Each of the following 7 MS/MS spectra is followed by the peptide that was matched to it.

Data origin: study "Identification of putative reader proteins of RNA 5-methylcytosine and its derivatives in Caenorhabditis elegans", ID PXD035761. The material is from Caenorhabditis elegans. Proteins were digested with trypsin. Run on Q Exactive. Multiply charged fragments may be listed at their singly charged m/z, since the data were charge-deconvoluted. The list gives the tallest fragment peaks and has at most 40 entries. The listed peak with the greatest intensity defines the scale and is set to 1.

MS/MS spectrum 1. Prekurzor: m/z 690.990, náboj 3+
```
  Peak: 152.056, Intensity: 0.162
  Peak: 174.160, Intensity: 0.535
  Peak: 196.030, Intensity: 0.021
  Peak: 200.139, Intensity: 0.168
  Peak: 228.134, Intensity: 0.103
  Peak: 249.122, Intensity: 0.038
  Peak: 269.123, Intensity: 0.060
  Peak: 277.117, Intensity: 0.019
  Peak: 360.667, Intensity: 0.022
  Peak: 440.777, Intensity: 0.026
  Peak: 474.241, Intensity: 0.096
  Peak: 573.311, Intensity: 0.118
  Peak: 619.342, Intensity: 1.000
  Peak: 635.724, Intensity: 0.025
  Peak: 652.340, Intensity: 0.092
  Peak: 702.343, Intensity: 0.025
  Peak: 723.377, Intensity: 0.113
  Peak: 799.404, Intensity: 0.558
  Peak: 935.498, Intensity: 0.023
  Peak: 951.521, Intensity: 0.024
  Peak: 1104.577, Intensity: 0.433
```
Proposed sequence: NIITLGDDEDDAPEVGNQR
Probability correct: 90%
Modified residues: none | Cleavages seen: 4 of 18 | Protein: Pre-rRNA-processing protein pro-1 (pro-1, Q22006) | Order taken from the database: N1-I2, I3-A12, P13-E14, G16-R19
Assigned peaks:
```
  Peak: 152.056, Intensity: 0.162 = none
  Peak: 174.160, Intensity: 0.535 = none
  Peak: 196.030, Intensity: 0.021 = none
  Peak: 200.139, Intensity: 0.168 = a2
  Peak: 228.134, Intensity: 0.103 = b2
  Peak: 249.122, Intensity: 0.038 = none
  Peak: 269.123, Intensity: 0.060 = none
  Peak: 277.117, Intensity: 0.019 = none
  Peak: 360.667, Intensity: 0.022 = none
  Peak: 440.777, Intensity: 0.026 = none
  Peak: 474.241, Intensity: 0.096 = y4
  Peak: 573.311, Intensity: 0.118 = y5
  Peak: 619.342, Intensity: 1.000 = none
  Peak: 635.724, Intensity: 0.025 = none
  Peak: 652.340, Intensity: 0.092 = none
  Peak: 702.343, Intensity: 0.025 = none
  Peak: 723.377, Intensity: 0.113 = none
  Peak: 799.404, Intensity: 0.558 = y7
  Peak: 935.498, Intensity: 0.023 = none
  Peak: 951.521, Intensity: 0.024 = none
  Peak: 1104.577, Intensity: 0.433 = none
```

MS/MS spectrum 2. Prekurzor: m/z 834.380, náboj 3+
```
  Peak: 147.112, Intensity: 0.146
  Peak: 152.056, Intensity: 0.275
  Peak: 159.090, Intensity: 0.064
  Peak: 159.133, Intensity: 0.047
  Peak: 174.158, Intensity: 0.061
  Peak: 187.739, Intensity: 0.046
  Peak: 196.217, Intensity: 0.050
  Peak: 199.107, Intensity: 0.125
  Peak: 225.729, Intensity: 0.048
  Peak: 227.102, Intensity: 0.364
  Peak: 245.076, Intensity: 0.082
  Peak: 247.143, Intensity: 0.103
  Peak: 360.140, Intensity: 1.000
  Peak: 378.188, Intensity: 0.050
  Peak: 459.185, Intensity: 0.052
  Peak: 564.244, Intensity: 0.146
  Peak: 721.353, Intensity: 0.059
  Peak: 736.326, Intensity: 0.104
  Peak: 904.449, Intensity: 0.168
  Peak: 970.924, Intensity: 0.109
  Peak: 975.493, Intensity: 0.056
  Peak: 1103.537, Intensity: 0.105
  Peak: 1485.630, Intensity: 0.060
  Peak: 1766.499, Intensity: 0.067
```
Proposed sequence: REELNYVAQFEEDAAATGGGDMK
Probability correct: 90%
Modified residues: none | Cleavages seen: 6 of 22 | Order taken from the database: R1-V7, F10-A15, A16-T17, G18-M22
Assigned peaks:
```
  Peak: 147.112, Intensity: 0.146 = y1
  Peak: 152.056, Intensity: 0.275 = none
  Peak: 159.090, Intensity: 0.064 = none
  Peak: 159.133, Intensity: 0.047 = none
  Peak: 174.158, Intensity: 0.061 = none
  Peak: 187.739, Intensity: 0.046 = none
  Peak: 196.217, Intensity: 0.050 = none
  Peak: 199.107, Intensity: 0.125 = none
  Peak: 225.729, Intensity: 0.048 = none
  Peak: 227.102, Intensity: 0.364 = none
  Peak: 245.076, Intensity: 0.082 = none
  Peak: 247.143, Intensity: 0.103 = none
  Peak: 360.140, Intensity: 1.000 = none
  Peak: 378.188, Intensity: 0.050 = none
  Peak: 459.185, Intensity: 0.052 = none
  Peak: 564.244, Intensity: 0.146 = y6
  Peak: 721.353, Intensity: 0.059 = none
  Peak: 736.326, Intensity: 0.104 = y8
  Peak: 904.449, Intensity: 0.168 = b7
  Peak: 970.924, Intensity: 0.109 = none
  Peak: 975.493, Intensity: 0.056 = b8
  Peak: 1103.537, Intensity: 0.105 = b9
  Peak: 1485.630, Intensity: 0.060 = none
  Peak: 1766.499, Intensity: 0.067 = none
```

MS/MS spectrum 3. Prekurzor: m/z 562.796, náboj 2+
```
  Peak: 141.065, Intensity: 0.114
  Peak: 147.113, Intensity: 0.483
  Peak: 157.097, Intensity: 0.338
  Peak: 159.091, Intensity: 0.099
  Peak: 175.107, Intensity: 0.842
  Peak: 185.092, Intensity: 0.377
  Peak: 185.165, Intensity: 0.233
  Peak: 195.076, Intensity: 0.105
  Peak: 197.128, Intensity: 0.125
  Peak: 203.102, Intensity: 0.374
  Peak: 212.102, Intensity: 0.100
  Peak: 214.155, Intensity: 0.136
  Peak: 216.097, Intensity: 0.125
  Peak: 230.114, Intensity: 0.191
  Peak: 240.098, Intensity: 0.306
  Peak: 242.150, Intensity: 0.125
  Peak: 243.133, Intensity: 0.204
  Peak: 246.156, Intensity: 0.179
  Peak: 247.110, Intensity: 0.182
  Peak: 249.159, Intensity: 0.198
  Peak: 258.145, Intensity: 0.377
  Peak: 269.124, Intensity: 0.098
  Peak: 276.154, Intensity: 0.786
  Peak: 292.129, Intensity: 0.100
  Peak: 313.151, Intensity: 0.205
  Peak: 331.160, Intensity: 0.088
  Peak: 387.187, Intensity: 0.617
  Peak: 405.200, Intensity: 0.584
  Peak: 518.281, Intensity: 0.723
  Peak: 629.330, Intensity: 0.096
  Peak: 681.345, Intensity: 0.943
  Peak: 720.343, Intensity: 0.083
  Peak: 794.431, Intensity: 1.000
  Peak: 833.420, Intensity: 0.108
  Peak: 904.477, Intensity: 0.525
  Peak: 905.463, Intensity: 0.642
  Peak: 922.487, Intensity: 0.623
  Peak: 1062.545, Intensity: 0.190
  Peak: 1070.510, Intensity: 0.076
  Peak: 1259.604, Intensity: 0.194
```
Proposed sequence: TTQLYLEEK
Probability correct: 99%
Modified residues: none | Cleavages seen: 7 of 8 | Protein: Nuclear export mediator factor NEMF (CELE_Y82E9BR.18, Q9BKR5) | Order taken from the database: none
Assigned peaks:
```
  Peak: 141.065, Intensity: 0.114 = none
  Peak: 147.113, Intensity: 0.483 = y1
  Peak: 157.097, Intensity: 0.338 = none
  Peak: 159.091, Intensity: 0.099 = none
  Peak: 175.107, Intensity: 0.842 = a2
  Peak: 185.092, Intensity: 0.377 = b2-H2O
  Peak: 185.165, Intensity: 0.233 = none
  Peak: 195.076, Intensity: 0.105 = none
  Peak: 197.128, Intensity: 0.125 = none
  Peak: 203.102, Intensity: 0.374 = b2
  Peak: 212.102, Intensity: 0.100 = int TQ-H2O
  Peak: 214.155, Intensity: 0.136 = int QL-CO
  Peak: 216.097, Intensity: 0.125 = none
  Peak: 230.114, Intensity: 0.191 = int TQ
  Peak: 240.098, Intensity: 0.306 = none
  Peak: 242.150, Intensity: 0.125 = int QL
  Peak: 243.133, Intensity: 0.204 = int LE
  Peak: 246.156, Intensity: 0.179 = none
  Peak: 247.110, Intensity: 0.182 = none
  Peak: 249.159, Intensity: 0.198 = none
  Peak: 258.145, Intensity: 0.377 = y2-H2O
  Peak: 269.124, Intensity: 0.098 = none
  Peak: 276.154, Intensity: 0.786 = y2
  Peak: 292.129, Intensity: 0.100 = none
  Peak: 313.151, Intensity: 0.205 = b3-H2O
  Peak: 331.160, Intensity: 0.088 = b3
  Peak: 387.187, Intensity: 0.617 = y3-H2O
  Peak: 405.200, Intensity: 0.584 = y3
  Peak: 518.281, Intensity: 0.723 = y4
  Peak: 629.330, Intensity: 0.096 = none
  Peak: 681.345, Intensity: 0.943 = y5
  Peak: 720.343, Intensity: 0.083 = none
  Peak: 794.431, Intensity: 1.000 = y6
  Peak: 833.420, Intensity: 0.108 = none
  Peak: 904.477, Intensity: 0.525 = y7-H2O
  Peak: 905.463, Intensity: 0.642 = y7-NH3
  Peak: 922.487, Intensity: 0.623 = y7
  Peak: 1062.545, Intensity: 0.190 = none
  Peak: 1070.510, Intensity: 0.076 = none
  Peak: 1259.604, Intensity: 0.194 = none
```

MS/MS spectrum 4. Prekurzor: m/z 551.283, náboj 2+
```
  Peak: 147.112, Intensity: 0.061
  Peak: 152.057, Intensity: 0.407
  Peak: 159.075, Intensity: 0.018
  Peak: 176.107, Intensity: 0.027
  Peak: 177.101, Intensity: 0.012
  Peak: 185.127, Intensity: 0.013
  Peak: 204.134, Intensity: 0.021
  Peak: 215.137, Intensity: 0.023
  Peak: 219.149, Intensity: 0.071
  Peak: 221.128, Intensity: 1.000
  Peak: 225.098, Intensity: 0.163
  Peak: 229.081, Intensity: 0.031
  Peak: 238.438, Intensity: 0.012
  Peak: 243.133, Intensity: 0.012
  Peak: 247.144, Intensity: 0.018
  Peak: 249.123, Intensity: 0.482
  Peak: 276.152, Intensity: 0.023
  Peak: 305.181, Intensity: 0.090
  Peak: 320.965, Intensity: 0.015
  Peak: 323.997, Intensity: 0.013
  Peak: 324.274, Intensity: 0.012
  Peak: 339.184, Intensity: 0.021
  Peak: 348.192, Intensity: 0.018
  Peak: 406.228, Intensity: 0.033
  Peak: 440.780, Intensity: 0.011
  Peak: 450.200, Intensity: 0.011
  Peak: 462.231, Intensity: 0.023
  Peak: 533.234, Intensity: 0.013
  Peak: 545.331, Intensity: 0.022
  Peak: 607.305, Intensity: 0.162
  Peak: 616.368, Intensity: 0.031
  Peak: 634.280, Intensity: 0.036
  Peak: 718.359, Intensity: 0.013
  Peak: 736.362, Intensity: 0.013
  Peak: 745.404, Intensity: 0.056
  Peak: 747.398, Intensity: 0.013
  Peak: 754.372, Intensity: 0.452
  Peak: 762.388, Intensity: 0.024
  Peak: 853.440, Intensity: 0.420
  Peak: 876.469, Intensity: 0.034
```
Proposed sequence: TFVFSNTTGK
Probability correct: 99%
Modified residues: none | Cleavages seen: 7 of 9 | Protein: Major sperm protein (CELE_R10E9.2, Q21910) | Order taken from the database: T1-F2, S5-N6
Assigned peaks:
```
  Peak: 147.112, Intensity: 0.061 = y1
  Peak: 152.057, Intensity: 0.407 = none
  Peak: 159.075, Intensity: 0.018 = int TG
  Peak: 176.107, Intensity: 0.027 = none
  Peak: 177.101, Intensity: 0.012 = none
  Peak: 185.127, Intensity: 0.013 = none
  Peak: 204.134, Intensity: 0.021 = y2
  Peak: 215.137, Intensity: 0.023 = none
  Peak: 219.149, Intensity: 0.071 = int FV-CO
  Peak: 221.128, Intensity: 1.000 = a2
  Peak: 225.098, Intensity: 0.163 = none
  Peak: 229.081, Intensity: 0.031 = none
  Peak: 238.438, Intensity: 0.012 = none
  Peak: 243.133, Intensity: 0.012 = none
  Peak: 247.144, Intensity: 0.018 = int FV
  Peak: 249.123, Intensity: 0.482 = b2
  Peak: 276.152, Intensity: 0.023 = none
  Peak: 305.181, Intensity: 0.090 = y3
  Peak: 320.965, Intensity: 0.015 = none
  Peak: 323.997, Intensity: 0.013 = none
  Peak: 324.274, Intensity: 0.012 = none
  Peak: 339.184, Intensity: 0.021 = none
  Peak: 348.192, Intensity: 0.018 = b3
  Peak: 406.228, Intensity: 0.033 = y4
  Peak: 440.780, Intensity: 0.011 = none
  Peak: 450.200, Intensity: 0.011 = int FSNT
  Peak: 462.231, Intensity: 0.023 = none
  Peak: 533.234, Intensity: 0.013 = none
  Peak: 545.331, Intensity: 0.022 = none
  Peak: 607.305, Intensity: 0.162 = y6
  Peak: 616.368, Intensity: 0.031 = none
  Peak: 634.280, Intensity: 0.036 = none
  Peak: 718.359, Intensity: 0.013 = none
  Peak: 736.362, Intensity: 0.013 = y7-H2O
  Peak: 745.404, Intensity: 0.056 = none
  Peak: 747.398, Intensity: 0.013 = none
  Peak: 754.372, Intensity: 0.452 = y7
  Peak: 762.388, Intensity: 0.024 = none
  Peak: 853.440, Intensity: 0.420 = y8
  Peak: 876.469, Intensity: 0.034 = none
```

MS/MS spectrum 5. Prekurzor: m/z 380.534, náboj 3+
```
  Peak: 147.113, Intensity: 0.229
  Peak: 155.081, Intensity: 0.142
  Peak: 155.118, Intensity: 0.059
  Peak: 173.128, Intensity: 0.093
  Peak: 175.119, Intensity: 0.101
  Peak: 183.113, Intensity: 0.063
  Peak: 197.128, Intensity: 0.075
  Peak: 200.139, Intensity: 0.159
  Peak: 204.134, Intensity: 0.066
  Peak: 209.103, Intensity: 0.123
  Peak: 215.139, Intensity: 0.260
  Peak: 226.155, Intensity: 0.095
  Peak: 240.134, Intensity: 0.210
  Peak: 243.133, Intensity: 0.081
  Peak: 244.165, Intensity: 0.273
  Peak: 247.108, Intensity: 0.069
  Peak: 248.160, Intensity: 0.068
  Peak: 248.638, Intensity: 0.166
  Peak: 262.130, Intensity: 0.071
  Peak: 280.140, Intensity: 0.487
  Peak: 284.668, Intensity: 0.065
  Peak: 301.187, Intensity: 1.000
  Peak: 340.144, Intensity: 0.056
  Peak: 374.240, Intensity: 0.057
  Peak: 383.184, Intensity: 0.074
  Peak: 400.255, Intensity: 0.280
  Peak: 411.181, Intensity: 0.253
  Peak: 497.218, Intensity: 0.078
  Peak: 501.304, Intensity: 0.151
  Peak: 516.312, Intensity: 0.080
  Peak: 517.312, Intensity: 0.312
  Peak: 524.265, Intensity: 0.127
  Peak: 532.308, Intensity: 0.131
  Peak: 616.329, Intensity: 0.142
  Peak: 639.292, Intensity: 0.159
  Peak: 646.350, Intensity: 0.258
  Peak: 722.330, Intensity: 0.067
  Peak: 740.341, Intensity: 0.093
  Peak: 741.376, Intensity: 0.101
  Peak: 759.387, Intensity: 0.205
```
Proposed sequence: AAHMIDTVGPK
Probability correct: 99%
Modified residues: none | Cleavages seen: 8 of 10 | Protein: Acyl-CoA dehydrogenase family member 11 (acds-10, O01590) | Order taken from the database: A1-H3
Assigned peaks:
```
  Peak: 147.113, Intensity: 0.229 = y1
  Peak: 155.081, Intensity: 0.142 = int GP
  Peak: 155.118, Intensity: 0.059 = none
  Peak: 173.128, Intensity: 0.093 = none
  Peak: 175.119, Intensity: 0.101 = none
  Peak: 183.113, Intensity: 0.063 = none
  Peak: 197.128, Intensity: 0.075 = none
  Peak: 200.139, Intensity: 0.159 = none
  Peak: 204.134, Intensity: 0.066 = none
  Peak: 209.103, Intensity: 0.123 = int AH
  Peak: 215.139, Intensity: 0.260 = none
  Peak: 226.155, Intensity: 0.095 = y2-H2O
  Peak: 240.134, Intensity: 0.210 = none
  Peak: 243.133, Intensity: 0.081 = none
  Peak: 244.165, Intensity: 0.273 = y2
  Peak: 247.108, Intensity: 0.069 = none
  Peak: 248.160, Intensity: 0.068 = none
  Peak: 248.638, Intensity: 0.166 = none
  Peak: 262.130, Intensity: 0.071 = b3-H2O
  Peak: 280.140, Intensity: 0.487 = b3
  Peak: 284.668, Intensity: 0.065 = none
  Peak: 301.187, Intensity: 1.000 = y3
  Peak: 340.144, Intensity: 0.056 = int AHM
  Peak: 374.240, Intensity: 0.057 = none
  Peak: 383.184, Intensity: 0.074 = a4
  Peak: 400.255, Intensity: 0.280 = y4
  Peak: 411.181, Intensity: 0.253 = b4
  Peak: 497.218, Intensity: 0.078 = int HMID
  Peak: 501.304, Intensity: 0.151 = y5
  Peak: 516.312, Intensity: 0.080 = none
  Peak: 517.312, Intensity: 0.312 = none
  Peak: 524.265, Intensity: 0.127 = b5
  Peak: 532.308, Intensity: 0.131 = none
  Peak: 616.329, Intensity: 0.142 = y6
  Peak: 639.292, Intensity: 0.159 = b6
  Peak: 646.350, Intensity: 0.258 = none
  Peak: 722.330, Intensity: 0.067 = b7-H2O
  Peak: 740.341, Intensity: 0.093 = b7
  Peak: 741.376, Intensity: 0.101 = none
  Peak: 759.387, Intensity: 0.205 = none
```

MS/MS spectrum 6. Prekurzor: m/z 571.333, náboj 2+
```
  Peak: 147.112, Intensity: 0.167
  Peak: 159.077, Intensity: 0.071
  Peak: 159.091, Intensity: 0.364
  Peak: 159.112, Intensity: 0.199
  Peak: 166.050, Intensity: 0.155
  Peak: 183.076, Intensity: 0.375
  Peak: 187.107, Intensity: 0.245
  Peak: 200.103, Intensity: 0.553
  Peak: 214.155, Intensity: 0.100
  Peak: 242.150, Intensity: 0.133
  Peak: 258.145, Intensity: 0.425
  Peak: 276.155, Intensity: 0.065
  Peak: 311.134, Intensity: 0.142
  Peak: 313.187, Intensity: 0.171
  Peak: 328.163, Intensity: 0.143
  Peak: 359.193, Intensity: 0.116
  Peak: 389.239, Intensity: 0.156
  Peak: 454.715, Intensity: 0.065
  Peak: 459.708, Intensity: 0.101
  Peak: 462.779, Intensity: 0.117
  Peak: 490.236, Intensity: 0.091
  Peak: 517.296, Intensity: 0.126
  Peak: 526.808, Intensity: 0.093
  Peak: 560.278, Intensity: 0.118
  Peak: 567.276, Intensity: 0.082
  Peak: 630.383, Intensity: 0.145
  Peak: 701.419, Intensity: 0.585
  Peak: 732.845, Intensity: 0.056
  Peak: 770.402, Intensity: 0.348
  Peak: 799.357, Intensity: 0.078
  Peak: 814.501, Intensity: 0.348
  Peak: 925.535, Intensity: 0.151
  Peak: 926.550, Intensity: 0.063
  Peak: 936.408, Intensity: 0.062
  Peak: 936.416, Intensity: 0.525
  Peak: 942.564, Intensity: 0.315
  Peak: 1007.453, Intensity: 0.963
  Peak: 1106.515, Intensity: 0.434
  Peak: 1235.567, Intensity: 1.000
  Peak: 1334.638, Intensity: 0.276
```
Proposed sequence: AQQIALQLEK
Probability correct: 99%
Modified residues: none | Cleavages seen: 8 of 9 | Protein: Eukaryotic translation initiation factor 3 subunit E (eif-3.E, O61820) | Order taken from the database: A1-Q2
Assigned peaks:
```
  Peak: 147.112, Intensity: 0.167 = y1
  Peak: 159.077, Intensity: 0.071 = none
  Peak: 159.091, Intensity: 0.364 = none
  Peak: 159.112, Intensity: 0.199 = none
  Peak: 166.050, Intensity: 0.155 = none
  Peak: 183.076, Intensity: 0.375 = b2-NH3
  Peak: 187.107, Intensity: 0.245 = none
  Peak: 200.103, Intensity: 0.553 = b2
  Peak: 214.155, Intensity: 0.100 = int QI-CO
  Peak: 242.150, Intensity: 0.133 = int QI
  Peak: 258.145, Intensity: 0.425 = y2-H2O
  Peak: 276.155, Intensity: 0.065 = y2
  Peak: 311.134, Intensity: 0.142 = b3-NH3
  Peak: 313.187, Intensity: 0.171 = int QIA
  Peak: 328.163, Intensity: 0.143 = b3
  Peak: 359.193, Intensity: 0.116 = none
  Peak: 389.239, Intensity: 0.156 = y3
  Peak: 454.715, Intensity: 0.065 = none
  Peak: 459.708, Intensity: 0.101 = none
  Peak: 462.779, Intensity: 0.117 = y8-H2O++
  Peak: 490.236, Intensity: 0.091 = none
  Peak: 517.296, Intensity: 0.126 = y4
  Peak: 526.808, Intensity: 0.093 = y9-H2O++
  Peak: 560.278, Intensity: 0.118 = none
  Peak: 567.276, Intensity: 0.082 = none
  Peak: 630.383, Intensity: 0.145 = y5
  Peak: 701.419, Intensity: 0.585 = y6
  Peak: 732.845, Intensity: 0.056 = none
  Peak: 770.402, Intensity: 0.348 = none
  Peak: 799.357, Intensity: 0.078 = none
  Peak: 814.501, Intensity: 0.348 = y7
  Peak: 925.535, Intensity: 0.151 = y8-NH3
  Peak: 926.550, Intensity: 0.063 = none
  Peak: 936.408, Intensity: 0.062 = none
  Peak: 936.416, Intensity: 0.525 = none
  Peak: 942.564, Intensity: 0.315 = y8
  Peak: 1007.453, Intensity: 0.963 = none
  Peak: 1106.515, Intensity: 0.434 = none
  Peak: 1235.567, Intensity: 1.000 = none
  Peak: 1334.638, Intensity: 0.276 = none
```

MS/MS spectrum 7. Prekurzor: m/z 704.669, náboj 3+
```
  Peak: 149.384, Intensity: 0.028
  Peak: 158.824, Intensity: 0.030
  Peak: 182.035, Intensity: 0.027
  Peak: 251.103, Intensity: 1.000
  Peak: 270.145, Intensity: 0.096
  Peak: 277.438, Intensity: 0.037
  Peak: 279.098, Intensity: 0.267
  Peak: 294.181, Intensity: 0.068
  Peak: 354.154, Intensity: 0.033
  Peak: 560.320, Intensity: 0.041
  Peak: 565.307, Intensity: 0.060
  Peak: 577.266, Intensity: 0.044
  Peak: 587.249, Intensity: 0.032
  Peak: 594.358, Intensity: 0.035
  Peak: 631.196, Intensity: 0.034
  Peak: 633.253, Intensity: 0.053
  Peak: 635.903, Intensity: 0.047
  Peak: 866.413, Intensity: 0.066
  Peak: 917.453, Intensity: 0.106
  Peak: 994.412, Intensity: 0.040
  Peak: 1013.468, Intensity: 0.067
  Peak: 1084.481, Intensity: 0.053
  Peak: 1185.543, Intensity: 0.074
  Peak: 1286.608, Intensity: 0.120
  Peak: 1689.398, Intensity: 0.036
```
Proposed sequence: DYFSSLLTTAFADDRDFK
Probability correct: 90%
Modified residues: none | Cleavages seen: 6 of 17 | Protein: Cullin-3 (cul-3, Q17391) | Order taken from the database: D1-Y2, F3-L7, T9-A10, F11-D14, R15-D16, F17-K18
Assigned peaks:
```
  Peak: 149.384, Intensity: 0.028 = none
  Peak: 158.824, Intensity: 0.030 = none
  Peak: 182.035, Intensity: 0.027 = none
  Peak: 251.103, Intensity: 1.000 = a2
  Peak: 270.145, Intensity: 0.096 = none
  Peak: 277.438, Intensity: 0.037 = none
  Peak: 279.098, Intensity: 0.267 = b2
  Peak: 294.181, Intensity: 0.068 = y2
  Peak: 354.154, Intensity: 0.033 = none
  Peak: 560.320, Intensity: 0.041 = none
  Peak: 565.307, Intensity: 0.060 = y4
  Peak: 577.266, Intensity: 0.044 = none
  Peak: 587.249, Intensity: 0.032 = none
  Peak: 594.358, Intensity: 0.035 = none
  Peak: 631.196, Intensity: 0.034 = none
  Peak: 633.253, Intensity: 0.053 = none
  Peak: 635.903, Intensity: 0.047 = none
  Peak: 866.413, Intensity: 0.066 = none
  Peak: 917.453, Intensity: 0.106 = y16++
  Peak: 994.412, Intensity: 0.040 = none
  Peak: 1013.468, Intensity: 0.067 = y8
  Peak: 1084.481, Intensity: 0.053 = none
  Peak: 1185.543, Intensity: 0.074 = y10
  Peak: 1286.608, Intensity: 0.120 = y11
  Peak: 1689.398, Intensity: 0.036 = none
```